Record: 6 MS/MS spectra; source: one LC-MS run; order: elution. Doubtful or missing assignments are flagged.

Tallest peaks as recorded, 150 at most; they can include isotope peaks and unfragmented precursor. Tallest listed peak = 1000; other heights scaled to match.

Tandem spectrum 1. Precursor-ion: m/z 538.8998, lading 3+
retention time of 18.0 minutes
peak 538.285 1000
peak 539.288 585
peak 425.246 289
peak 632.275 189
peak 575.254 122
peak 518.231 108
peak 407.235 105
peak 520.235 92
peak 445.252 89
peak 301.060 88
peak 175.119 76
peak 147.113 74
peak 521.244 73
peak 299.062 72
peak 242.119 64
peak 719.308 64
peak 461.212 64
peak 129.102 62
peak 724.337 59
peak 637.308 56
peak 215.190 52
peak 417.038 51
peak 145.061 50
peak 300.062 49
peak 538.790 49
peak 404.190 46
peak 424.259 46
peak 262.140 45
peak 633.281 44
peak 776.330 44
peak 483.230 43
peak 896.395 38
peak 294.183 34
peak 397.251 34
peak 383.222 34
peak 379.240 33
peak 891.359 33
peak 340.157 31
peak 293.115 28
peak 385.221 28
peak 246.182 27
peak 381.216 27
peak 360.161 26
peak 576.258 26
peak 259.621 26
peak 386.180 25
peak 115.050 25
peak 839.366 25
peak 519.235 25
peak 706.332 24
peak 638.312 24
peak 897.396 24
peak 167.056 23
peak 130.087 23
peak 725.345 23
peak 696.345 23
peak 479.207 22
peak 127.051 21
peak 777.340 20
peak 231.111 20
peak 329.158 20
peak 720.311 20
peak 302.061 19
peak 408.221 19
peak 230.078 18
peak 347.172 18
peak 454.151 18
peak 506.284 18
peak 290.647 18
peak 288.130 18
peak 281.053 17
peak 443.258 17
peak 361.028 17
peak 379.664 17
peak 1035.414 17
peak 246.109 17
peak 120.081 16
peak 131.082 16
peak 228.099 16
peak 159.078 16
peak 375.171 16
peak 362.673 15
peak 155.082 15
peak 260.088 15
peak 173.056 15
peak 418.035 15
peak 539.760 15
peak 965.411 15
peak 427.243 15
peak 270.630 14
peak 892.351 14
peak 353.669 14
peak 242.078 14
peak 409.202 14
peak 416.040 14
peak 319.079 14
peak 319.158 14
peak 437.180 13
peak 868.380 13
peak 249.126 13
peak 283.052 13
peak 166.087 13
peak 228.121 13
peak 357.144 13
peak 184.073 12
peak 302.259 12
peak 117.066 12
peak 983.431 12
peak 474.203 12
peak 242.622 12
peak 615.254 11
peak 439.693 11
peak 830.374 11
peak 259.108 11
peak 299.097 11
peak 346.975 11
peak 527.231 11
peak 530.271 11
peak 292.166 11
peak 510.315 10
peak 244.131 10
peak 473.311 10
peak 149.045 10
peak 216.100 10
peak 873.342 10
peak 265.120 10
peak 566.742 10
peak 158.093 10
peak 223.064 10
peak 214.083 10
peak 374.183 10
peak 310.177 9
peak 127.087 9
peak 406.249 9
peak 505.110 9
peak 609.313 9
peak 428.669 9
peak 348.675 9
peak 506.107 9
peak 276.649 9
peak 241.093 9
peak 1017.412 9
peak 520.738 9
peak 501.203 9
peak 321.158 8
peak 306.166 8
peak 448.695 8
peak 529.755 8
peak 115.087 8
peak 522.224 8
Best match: GDRGPPGSN(+0.98)GSGGGGGGDR
Confidence in the match: very strong
Matched peaks:
115.05 → internal GG
127.09 → internal GP-CO
145.06 → a2
155.08 → internal GP
158.09 → y1-NH3
173.06 → b2
175.12 → y1
230.08 → internal GGD
231.11 → y5(2+)
242.08 → internal GSN(+0.98)-H2O
242.12 → b5(2+)
242.62 → b5(2+) isotope
259.62 → y6(2+)
260.09 → internal GSN(+0.98)
288.13 → y7(2+)
290.65 → b6(2+)
319.16 → b7(2+)
329.16 → b3
347.17 → y3
353.67 → b8-H2O(2+)
357.14 → internal PGSN(+0.98)
360.16 → y9(2+)
362.67 → b8(2+)
379.66 → y10-H2O(2+)
386.18 → b4
404.19 → y4
437.18 → y11-H2O(2+)
439.69 → b10-H2O(2+)
448.70 → b10(2+)
461.21 → y5
483.23 → b5
501.20 → y6-NH3
518.23 → y6
519.24 → y6 isotope
566.74 → y14(2+)
575.25 → y7
576.26 → y7 isotope
609.31 → a7
632.28 → y8
633.28 → y8 isotope
637.31 → b7
638.31 → b7 isotope
696.35 → a8
706.33 → b8-H2O
719.31 → y9
720.31 → y9 isotope
724.34 → b8
725.35 → b8 isotope
776.33 → y10
777.34 → y10 isotope
839.37 → b9
873.34 → y11-H2O
891.36 → y11
896.40 → b10
897.40 → b10 isotope
965.41 → b11-H2O
983.43 → b11
1017.41 → y13-H2O
1035.41 → y13

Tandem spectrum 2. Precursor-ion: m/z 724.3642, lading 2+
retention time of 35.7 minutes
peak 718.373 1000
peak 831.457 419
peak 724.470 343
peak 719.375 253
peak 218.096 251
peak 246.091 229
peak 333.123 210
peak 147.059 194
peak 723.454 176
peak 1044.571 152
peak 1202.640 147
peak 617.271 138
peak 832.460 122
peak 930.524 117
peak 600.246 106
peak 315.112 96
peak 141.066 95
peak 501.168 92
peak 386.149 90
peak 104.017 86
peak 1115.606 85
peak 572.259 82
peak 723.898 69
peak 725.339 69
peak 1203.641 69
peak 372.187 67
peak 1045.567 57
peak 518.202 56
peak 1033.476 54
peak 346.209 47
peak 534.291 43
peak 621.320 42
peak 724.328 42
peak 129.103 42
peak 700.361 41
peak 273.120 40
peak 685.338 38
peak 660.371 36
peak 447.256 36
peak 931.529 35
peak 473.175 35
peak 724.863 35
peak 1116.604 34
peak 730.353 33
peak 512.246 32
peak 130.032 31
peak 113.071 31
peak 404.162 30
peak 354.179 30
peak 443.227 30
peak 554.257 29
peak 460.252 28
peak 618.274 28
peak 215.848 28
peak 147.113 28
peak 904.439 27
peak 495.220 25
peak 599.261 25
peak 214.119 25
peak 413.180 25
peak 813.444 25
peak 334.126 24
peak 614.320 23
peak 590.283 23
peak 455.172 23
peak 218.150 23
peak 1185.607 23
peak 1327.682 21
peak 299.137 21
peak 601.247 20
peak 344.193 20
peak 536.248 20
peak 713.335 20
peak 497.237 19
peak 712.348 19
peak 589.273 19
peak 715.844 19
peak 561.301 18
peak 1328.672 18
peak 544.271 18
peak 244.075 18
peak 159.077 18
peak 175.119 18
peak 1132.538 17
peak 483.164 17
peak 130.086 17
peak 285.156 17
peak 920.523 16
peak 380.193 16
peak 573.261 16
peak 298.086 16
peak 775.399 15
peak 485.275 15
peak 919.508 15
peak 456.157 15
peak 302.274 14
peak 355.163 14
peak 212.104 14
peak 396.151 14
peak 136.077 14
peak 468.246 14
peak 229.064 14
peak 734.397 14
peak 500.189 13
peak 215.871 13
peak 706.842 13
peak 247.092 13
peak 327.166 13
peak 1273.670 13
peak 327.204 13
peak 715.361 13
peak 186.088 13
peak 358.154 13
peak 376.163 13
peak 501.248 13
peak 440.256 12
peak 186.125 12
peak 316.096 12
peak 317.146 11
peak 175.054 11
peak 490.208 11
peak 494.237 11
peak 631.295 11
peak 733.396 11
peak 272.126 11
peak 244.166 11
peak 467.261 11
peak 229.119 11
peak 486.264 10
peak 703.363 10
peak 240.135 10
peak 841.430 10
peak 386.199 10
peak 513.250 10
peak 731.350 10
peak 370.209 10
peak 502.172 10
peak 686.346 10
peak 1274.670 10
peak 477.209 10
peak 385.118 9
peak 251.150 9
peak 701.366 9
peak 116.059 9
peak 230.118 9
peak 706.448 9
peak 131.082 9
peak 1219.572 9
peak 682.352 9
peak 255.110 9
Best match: C(+71.04)ASANVIPSSTGAAK
Confidence in the match: strong
Matched peaks:
129.10 → y1-H2O
130.09 → y1-NH3
131.08 → internal AS-CO
141.07 → internal AS-H2O
147.06 → a1
147.11 → y1
159.08 → internal AS
186.09 → internal AN
186.13 → internal NV-CO
214.12 → internal NV
218.10 → a2
218.15 → y2
246.09 → b2
247.09 → b2 isotope
255.11 → internal SAN-H2O
272.13 → internal PSS
273.12 → internal SAN
285.16 → internal ANV
315.11 → b3-H2O
317.15 → internal STGA
327.20 → internal NVI
333.12 → b3
334.13 → b3 isotope
346.21 → y4
372.19 → internal SANV
376.16 → a4
386.15 → b4-H2O
404.16 → b4
447.26 → y5
490.21 → a5
500.19 → b5-H2O
518.20 → b5
534.29 → y6
589.27 → a6
599.26 → b6-H2O
600.25 → b6-NH3
601.25 → b6-NH3 isotope
617.27 → b6
618.27 → b6 isotope
621.32 → y7
700.36 → y8-H2O
701.37 → y8-H2O isotope
712.35 → b7-H2O
713.34 → b7-NH3
715.36 → p-H2O(2+)
715.84 → p-NH3(2+)
718.37 → y8
719.38 → y8 isotope
730.35 → b7
731.35 → b7 isotope
813.44 → y9-H2O
831.46 → y9
832.46 → y9 isotope
930.52 → y10
931.53 → y10 isotope
1044.57 → y11
1045.57 → y11 isotope
1115.61 → y12
1116.60 → y12 isotope
1185.61 → y13-NH3
1202.64 → y13
1203.64 → y13 isotope
1273.67 → y14
1274.67 → y14 isotope

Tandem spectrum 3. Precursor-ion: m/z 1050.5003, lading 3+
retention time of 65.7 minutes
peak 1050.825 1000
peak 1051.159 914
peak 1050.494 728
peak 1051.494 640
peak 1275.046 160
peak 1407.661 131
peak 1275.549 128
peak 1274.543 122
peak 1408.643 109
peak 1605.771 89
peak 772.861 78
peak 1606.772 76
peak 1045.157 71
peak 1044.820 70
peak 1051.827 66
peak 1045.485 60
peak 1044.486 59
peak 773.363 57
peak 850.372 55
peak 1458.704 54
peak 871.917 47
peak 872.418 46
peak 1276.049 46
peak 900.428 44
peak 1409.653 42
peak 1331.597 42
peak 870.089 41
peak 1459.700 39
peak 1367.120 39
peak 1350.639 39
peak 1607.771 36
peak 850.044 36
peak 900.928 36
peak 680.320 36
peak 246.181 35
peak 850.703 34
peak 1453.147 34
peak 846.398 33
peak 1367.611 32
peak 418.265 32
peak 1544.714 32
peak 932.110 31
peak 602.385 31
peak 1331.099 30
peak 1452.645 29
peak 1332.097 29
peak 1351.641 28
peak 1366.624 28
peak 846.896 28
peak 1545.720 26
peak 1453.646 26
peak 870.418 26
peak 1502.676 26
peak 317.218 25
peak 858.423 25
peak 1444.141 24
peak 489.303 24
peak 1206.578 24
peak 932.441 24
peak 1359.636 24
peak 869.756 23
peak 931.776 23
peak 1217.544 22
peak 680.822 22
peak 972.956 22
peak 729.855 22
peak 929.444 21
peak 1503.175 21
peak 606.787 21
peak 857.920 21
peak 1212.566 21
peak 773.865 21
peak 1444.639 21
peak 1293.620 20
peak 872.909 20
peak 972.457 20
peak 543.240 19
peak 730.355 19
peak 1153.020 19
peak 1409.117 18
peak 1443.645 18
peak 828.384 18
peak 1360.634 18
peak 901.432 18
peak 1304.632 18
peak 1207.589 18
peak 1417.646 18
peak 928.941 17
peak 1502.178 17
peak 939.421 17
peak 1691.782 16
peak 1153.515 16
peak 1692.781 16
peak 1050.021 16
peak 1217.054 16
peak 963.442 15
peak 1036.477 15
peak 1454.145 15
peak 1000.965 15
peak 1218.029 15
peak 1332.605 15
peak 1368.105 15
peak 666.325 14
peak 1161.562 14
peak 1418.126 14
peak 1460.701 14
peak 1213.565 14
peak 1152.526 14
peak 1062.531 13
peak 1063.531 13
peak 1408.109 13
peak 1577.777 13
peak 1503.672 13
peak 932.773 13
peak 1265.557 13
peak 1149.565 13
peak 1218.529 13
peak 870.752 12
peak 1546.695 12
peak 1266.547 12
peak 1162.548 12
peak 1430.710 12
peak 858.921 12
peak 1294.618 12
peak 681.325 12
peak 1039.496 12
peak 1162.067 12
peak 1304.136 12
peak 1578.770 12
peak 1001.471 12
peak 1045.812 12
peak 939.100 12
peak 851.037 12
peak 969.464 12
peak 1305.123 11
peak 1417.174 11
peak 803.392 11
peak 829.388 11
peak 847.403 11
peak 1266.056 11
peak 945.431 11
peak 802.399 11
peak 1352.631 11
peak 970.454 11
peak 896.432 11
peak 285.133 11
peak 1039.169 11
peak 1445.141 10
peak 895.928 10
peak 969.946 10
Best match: LGADADERPC(+71.04)IFVFHGGSGSSEEDIATAVK
Confidence in the match: moderate
Matched peaks:
246.18 → y2
285.13 → internal FH
317.22 → y3
418.27 → y4
489.30 → y5
543.24 → b6
602.39 → y6
606.79 → b11(2+)
680.32 → b12(2+)
680.82 → b12(2+) isotope
681.33 → b12(2+) 2nd isotope
729.86 → b13(2+)
730.36 → b13(2+) isotope
772.86 → y16(2+)
773.36 → y16(2+) isotope
773.87 → y16(2+) 2nd isotope
803.39 → b14(2+)
828.38 → b8
829.39 → b8 isotope
846.40 → y17(2+)
846.90 → y17(2+) isotope
847.40 → y17(2+) 2nd isotope
871.92 → b15(2+)
872.42 → b15(2+) isotope
895.93 → y18(2+)
896.43 → y18(2+) isotope
900.43 → b16(2+)
900.93 → b16(2+) isotope
901.43 → b16(2+) 2nd isotope
928.94 → b17(2+)
929.44 → b17(2+) isotope
963.44 → b18-H2O(2+)
969.46 → y19(2+)
972.46 → b18(2+)
972.96 → b18(2+) isotope
1000.97 → b19(2+)
1001.47 → b19(2+) isotope
1044.49 → b20(2+)
1050.49 → p(3+)
1050.83 → p(3+) isotope
1051.16 → p(3+) 2nd isotope
1051.49 → p(3+) 3rd isotope
1062.53 → y10
1063.53 → y10 isotope
1149.57 → y11
1152.53 → b22(2+)
1153.02 → b22(2+) isotope
1153.52 → b22(2+) 2nd isotope
1161.56 → y22(2+)
1162.07 → y22(2+) isotope
1206.58 → y12
1207.59 → y12 isotope
1212.57 → b11
1213.57 → b11 isotope
1217.05 → b23(2+)
1265.56 → b24-H2O(2+)
1266.06 → b24-H2O(2+) isotope
1266.55 → b24-H2O(2+) 2nd isotope
1274.54 → b24(2+)
1275.05 → b24(2+) isotope
1275.55 → b24(2+) 2nd isotope
1276.05 → b24(2+) 3rd isotope
1293.62 → y13
1294.62 → y13 isotope
1304.14 → y24(2+)
1304.63 → y24(2+) isotope
1305.12 → y24(2+) 2nd isotope
1331.10 → b25(2+)
1331.60 → b25(2+) isotope
1332.10 → b25(2+) 2nd isotope
1332.61 → b25(2+) 3rd isotope
1350.64 → y14
1351.64 → y14 isotope
1359.64 → b12
1360.63 → b12 isotope
1366.62 → b26(2+)
1367.12 → b26(2+) isotope
1367.61 → b26(2+) 2nd isotope
1368.11 → b26(2+) 3rd isotope
1407.66 → y15
1408.64 → b27-NH3(2+)
1430.71 → a13
1443.65 → b28-H2O(2+)
1444.14 → b28-H2O(2+) isotope
1444.64 → b28-H2O(2+) 2nd isotope
1445.14 → b28-H2O(2+) 3rd isotope
1452.65 → b28(2+)
1453.15 → b28(2+) isotope
1453.65 → b28(2+) 2nd isotope
1454.15 → b28(2+) 3rd isotope
1458.70 → b13
1459.70 → b13 isotope
1460.70 → b13 2nd isotope
1502.18 → b29(2+)
1502.68 → b29(2+) isotope
1503.18 → b29(2+) 2nd isotope
1503.67 → b29(2+) 3rd isotope
1544.71 → y16
1545.72 → y16 isotope
1577.78 → a14
1578.77 → a14 isotope
1605.77 → b14
1606.77 → b14 isotope
1607.77 → b14 2nd isotope
1691.78 → y17
1692.78 → y17 isotope

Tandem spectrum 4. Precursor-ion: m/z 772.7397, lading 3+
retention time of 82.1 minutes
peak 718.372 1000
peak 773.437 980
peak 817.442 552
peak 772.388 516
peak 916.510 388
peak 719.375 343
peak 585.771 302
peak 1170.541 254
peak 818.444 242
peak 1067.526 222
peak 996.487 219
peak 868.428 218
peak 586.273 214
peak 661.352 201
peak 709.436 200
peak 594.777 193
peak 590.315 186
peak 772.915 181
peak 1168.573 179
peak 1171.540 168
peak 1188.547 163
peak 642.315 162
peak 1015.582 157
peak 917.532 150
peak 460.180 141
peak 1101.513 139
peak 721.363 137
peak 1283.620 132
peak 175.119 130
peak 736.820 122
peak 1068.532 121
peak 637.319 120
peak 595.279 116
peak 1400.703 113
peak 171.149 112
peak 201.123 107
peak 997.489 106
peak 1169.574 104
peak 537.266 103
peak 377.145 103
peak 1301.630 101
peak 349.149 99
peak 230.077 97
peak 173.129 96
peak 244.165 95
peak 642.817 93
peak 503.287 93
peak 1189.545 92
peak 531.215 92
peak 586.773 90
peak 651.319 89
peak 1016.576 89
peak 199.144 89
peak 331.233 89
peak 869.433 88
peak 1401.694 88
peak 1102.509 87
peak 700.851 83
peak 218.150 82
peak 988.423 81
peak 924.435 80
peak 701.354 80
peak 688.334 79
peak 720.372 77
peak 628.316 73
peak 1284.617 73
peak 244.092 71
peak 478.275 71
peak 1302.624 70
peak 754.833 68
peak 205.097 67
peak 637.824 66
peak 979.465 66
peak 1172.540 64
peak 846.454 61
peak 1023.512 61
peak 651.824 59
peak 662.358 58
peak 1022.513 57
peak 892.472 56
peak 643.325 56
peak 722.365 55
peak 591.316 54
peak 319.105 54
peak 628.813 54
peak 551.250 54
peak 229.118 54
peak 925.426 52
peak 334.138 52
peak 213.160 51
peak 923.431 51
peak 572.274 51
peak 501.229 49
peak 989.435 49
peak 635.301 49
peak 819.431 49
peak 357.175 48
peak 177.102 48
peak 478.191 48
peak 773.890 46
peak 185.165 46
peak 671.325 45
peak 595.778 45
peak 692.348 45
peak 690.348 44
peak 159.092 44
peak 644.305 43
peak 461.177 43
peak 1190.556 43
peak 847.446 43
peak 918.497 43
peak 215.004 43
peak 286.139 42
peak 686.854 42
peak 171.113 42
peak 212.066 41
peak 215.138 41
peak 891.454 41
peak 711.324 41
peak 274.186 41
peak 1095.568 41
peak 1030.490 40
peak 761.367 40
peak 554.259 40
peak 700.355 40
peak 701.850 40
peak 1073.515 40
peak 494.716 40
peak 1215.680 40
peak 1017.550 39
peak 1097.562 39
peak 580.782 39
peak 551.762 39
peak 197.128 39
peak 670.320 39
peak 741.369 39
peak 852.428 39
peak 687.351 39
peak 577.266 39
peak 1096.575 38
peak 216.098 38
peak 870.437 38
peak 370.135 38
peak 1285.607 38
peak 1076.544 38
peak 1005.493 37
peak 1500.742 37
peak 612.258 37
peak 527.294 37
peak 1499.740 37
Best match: SGC(+71.04)GYLQHALSIVVVGASGDLAK
Confidence in the match: moderate
Matched peaks:
171.15 → internal VV-CO
185.17 → internal IV-CO
199.14 → internal VV
201.12 → y2-NH3
213.16 → internal IV
216.10 → internal GAS
218.15 → y2
229.12 → internal DL
286.14 → internal GDL
319.11 → b3
331.23 → y3
357.18 → internal GDLA
494.72 → b9(2+)
503.29 → y5
585.77 → b11-H2O(2+)
586.27 → b11-H2O(2+) isotope
586.77 → b11-H2O(2+) 2nd isotope
590.32 → y6
591.32 → y6 isotope
594.78 → b11(2+)
595.28 → b11(2+) isotope
595.78 → b11(2+) 2nd isotope
642.32 → b12-H2O(2+)
642.82 → b12-H2O(2+) isotope
643.33 → b12-H2O(2+) 2nd isotope
651.32 → b12(2+)
651.82 → b12(2+) isotope
661.35 → y7
662.36 → y7 isotope
700.85 → b13(2+)
701.35 → b13(2+) isotope
701.85 → b13(2+) 2nd isotope
718.37 → y8
719.38 → y8 isotope
817.44 → y9
818.44 → y9 isotope
819.43 → b16-H2O(2+)
916.51 → y10
988.42 → b9
989.44 → b9 isotope
1015.58 → y11
1016.58 → y11 isotope
1073.52 → a10
1076.54 → b22-H2O(2+)
1101.51 → b10
1102.51 → b10 isotope
1170.54 → b11-H2O
1171.54 → b11-H2O isotope
1172.54 → b11-H2O 2nd isotope
1188.55 → b11
1189.55 → b11 isotope
1190.56 → b11 2nd isotope
1283.62 → b12-H2O
1284.62 → b12-H2O isotope
1301.63 → b12
1302.62 → b12 isotope
1400.70 → b13
1401.69 → b13 isotope

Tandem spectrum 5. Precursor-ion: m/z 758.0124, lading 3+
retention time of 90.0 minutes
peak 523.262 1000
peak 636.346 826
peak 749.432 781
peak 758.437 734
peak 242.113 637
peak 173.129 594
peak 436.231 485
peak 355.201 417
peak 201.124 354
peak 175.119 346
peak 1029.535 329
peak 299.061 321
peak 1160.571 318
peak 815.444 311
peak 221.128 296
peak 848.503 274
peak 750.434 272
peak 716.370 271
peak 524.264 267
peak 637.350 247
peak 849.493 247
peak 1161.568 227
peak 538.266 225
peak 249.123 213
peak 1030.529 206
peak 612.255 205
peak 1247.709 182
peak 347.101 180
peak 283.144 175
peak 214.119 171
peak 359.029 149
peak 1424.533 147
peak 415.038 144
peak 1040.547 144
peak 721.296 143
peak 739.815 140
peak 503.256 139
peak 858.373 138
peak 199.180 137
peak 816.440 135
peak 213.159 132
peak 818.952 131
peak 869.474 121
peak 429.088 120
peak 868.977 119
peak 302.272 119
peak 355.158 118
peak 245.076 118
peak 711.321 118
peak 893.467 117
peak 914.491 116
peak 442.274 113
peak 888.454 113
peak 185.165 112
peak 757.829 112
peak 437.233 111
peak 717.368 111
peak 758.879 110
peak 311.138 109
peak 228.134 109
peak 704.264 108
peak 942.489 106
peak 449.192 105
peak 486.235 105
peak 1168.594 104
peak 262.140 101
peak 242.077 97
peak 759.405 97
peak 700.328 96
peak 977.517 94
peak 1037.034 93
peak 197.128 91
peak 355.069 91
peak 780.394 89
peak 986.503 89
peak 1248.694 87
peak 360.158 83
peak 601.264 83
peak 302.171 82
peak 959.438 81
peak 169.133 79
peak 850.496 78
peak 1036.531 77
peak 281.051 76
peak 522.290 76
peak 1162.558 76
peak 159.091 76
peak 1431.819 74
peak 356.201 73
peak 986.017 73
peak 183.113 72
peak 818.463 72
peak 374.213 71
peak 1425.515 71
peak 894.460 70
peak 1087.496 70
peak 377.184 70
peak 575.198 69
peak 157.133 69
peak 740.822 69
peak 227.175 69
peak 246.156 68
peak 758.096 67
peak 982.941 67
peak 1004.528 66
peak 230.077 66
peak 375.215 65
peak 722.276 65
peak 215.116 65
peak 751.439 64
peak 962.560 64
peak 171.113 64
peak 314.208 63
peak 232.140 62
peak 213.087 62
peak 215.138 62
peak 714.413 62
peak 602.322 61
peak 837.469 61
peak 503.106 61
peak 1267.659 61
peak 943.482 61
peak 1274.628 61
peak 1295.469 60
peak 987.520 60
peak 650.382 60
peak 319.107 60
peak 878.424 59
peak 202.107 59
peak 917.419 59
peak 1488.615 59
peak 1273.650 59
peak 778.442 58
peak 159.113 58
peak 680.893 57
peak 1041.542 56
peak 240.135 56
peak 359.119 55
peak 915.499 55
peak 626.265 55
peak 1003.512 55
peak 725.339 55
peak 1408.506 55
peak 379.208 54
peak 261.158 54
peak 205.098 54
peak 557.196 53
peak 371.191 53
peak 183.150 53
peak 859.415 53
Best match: unassigned

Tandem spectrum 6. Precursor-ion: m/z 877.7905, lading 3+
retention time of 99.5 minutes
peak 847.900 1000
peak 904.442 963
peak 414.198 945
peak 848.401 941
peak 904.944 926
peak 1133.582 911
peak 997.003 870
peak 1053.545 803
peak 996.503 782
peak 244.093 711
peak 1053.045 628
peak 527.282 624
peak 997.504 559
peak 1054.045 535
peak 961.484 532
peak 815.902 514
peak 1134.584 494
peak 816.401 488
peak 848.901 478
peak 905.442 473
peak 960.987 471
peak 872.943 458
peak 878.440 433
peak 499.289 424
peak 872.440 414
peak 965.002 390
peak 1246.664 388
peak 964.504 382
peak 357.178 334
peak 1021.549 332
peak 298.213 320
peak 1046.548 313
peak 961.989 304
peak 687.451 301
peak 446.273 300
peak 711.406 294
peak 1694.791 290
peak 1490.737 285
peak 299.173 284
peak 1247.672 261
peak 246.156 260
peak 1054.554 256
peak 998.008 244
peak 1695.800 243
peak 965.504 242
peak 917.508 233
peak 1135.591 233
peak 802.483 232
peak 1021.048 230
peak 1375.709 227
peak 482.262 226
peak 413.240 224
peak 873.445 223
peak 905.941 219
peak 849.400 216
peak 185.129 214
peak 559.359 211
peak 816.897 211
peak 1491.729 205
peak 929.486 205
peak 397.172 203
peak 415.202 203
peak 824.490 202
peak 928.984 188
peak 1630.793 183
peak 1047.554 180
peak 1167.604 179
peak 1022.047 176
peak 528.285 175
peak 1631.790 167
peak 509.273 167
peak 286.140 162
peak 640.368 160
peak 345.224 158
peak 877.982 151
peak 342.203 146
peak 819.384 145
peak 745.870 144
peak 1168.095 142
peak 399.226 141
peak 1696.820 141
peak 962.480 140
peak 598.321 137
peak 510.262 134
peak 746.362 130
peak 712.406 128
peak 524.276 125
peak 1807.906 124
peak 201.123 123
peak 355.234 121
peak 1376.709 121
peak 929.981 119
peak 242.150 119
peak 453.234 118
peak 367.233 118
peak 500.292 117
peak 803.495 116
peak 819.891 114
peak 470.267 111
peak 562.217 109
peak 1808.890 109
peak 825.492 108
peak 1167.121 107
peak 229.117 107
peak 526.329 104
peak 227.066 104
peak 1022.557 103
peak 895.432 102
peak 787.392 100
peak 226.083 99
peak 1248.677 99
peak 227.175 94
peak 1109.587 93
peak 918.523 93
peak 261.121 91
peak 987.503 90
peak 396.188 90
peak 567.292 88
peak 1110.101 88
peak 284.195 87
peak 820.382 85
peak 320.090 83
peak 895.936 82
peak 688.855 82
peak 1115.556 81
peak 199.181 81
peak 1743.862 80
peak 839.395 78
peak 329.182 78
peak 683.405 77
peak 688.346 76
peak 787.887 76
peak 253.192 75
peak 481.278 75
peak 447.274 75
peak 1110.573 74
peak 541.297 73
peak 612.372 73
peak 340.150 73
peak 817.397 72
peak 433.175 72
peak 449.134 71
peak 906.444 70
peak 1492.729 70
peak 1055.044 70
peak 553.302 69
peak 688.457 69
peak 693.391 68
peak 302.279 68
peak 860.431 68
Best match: GLQEIIAILGMDELSEDDKLTVAR as its M+2 isotope
Confidence in the match: strong
Matched peaks:
246.16 → y2
284.20 → internal ILG
298.21 → internal IIA
299.17 → b3
345.22 → y3
355.23 → internal AILG
446.27 → y4
447.27 → y4 isotope
524.28 → b5-NH3
541.30 → b5
559.36 → y5
567.29 → y10(2+)
687.45 → y6
688.46 → y6 isotope
745.87 → y13(2+)
802.48 → y7
917.51 → y8
1046.55 → y9
1047.55 → y9 isotope
1115.56 → y10-H2O
1133.58 → y10
1134.58 → y10 isotope
1135.59 → y10 2nd isotope
1246.66 → y11
1247.67 → y11 isotope
1248.68 → y11 2nd isotope
1375.71 → y12
1376.71 → y12 isotope
1490.74 → y13
1491.73 → y13 isotope
1492.73 → y13 2nd isotope

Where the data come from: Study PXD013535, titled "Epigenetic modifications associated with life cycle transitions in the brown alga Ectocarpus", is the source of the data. The sample under study is from Ectocarpus siliculosus. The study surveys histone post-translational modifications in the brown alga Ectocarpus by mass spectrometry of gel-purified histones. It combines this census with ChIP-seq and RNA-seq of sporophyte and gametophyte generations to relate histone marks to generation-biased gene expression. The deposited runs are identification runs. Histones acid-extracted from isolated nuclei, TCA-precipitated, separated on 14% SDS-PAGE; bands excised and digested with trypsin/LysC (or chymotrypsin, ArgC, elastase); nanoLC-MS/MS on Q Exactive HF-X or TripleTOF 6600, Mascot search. Sample conditions: strain: Ec32; material: histones from isolated nuclei; extract: acid-extracted histones, SDS-PAGE gel band, protease digest. The protein sample was treated with trypsin for digestion. Fragmentation was carried out by HCD, with Q Exactive HF-X as the instrument.